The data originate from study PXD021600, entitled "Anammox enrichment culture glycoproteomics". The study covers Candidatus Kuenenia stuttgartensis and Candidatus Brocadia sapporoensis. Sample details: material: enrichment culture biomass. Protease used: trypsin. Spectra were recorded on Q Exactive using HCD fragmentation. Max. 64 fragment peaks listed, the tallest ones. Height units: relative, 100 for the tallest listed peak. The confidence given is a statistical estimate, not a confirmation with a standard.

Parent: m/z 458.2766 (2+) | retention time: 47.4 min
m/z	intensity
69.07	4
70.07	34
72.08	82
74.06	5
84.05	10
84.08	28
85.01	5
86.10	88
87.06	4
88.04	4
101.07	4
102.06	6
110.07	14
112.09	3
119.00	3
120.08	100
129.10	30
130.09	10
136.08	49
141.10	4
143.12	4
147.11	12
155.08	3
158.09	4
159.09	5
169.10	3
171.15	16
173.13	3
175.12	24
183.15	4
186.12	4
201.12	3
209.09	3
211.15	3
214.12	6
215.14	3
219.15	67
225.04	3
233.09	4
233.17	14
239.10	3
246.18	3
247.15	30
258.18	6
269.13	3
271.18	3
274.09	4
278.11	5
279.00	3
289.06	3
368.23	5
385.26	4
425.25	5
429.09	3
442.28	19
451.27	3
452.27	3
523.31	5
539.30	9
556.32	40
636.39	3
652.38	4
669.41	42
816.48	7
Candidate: VFINGPLR 0.99
Mods: none
Chemical formula: C43H70N12O10
Calculated mass: 914.5338 Da
Error: +5.3 ppm
Bond coverage: 6 of 7
Stretches of unproven order: P6-L7
Peak identities:
* 70.07 = imm. P
* 72.08 = imm. V
* 86.10 = imm. L/I
* 87.06 = imm. N
* 112.09 = imm. R-NH3
* 120.08 = imm. F
* 155.08 = internal-GP
* 158.09 = y1-NH3
* 175.12 = y1
* 183.15 = internal-PL-CO
* 211.15 = internal-PL
* 219.15 = a2
* 247.15 = b2
* 269.13 = internal-NGP
* 271.18 = y2-NH3
* 368.23 = y3-NH3
* 385.26 = y3
* 425.25 = y4-NH3
* 442.28 = y4
* 539.30 = y5-NH3
* 556.32 = y5
* 652.38 = y6-NH3
* 669.41 = y6
* 816.48 = y7